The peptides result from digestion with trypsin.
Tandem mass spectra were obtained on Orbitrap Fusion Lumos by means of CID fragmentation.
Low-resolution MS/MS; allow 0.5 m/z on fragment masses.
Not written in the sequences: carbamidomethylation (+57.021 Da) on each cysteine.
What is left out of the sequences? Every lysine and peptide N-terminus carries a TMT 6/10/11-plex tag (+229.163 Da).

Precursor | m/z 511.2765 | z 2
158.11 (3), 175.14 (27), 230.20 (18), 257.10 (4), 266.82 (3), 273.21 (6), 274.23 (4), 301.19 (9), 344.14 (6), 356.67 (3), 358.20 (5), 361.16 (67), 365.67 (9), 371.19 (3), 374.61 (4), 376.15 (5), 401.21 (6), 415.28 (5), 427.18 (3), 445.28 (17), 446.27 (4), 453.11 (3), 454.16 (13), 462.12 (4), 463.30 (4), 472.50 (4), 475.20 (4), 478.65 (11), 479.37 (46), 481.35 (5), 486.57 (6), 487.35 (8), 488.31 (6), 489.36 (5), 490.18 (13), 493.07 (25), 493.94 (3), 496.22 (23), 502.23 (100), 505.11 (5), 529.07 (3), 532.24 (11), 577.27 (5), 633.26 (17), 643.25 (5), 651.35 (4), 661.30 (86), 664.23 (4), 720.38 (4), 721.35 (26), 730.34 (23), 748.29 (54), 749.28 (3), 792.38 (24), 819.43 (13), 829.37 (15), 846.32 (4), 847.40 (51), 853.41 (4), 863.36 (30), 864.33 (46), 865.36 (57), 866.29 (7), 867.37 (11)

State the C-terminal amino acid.
Arginine (R).

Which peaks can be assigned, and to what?
mz,ion
175.14,y1 +R
361.16,y3 +SV
490.18,y4 +E
577.27,y5 +S
664.23,y6 +S
721.35,y7 +G
301.19,b1 +A
358.20,b2 +G
445.28,b3 +S
532.24,b4 +S
661.30,b5 +E
748.29,b6 +S
847.40,b7 +V
158.11,y1-NH3
257.10,y2-NH3
344.14,y3-NH3
427.18,b3-H2O
643.25,b5-H2O
730.34,b6-H2O
829.37,b7-H2O
273.21,a1
633.26,a5
720.38,a6
819.43,a7
502.23,precursor-H2O(2+)
446.27,b3 isotope
749.28,b6 isotope

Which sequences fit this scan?
AGSSESVR
Certainty: almost certain
Also possible: -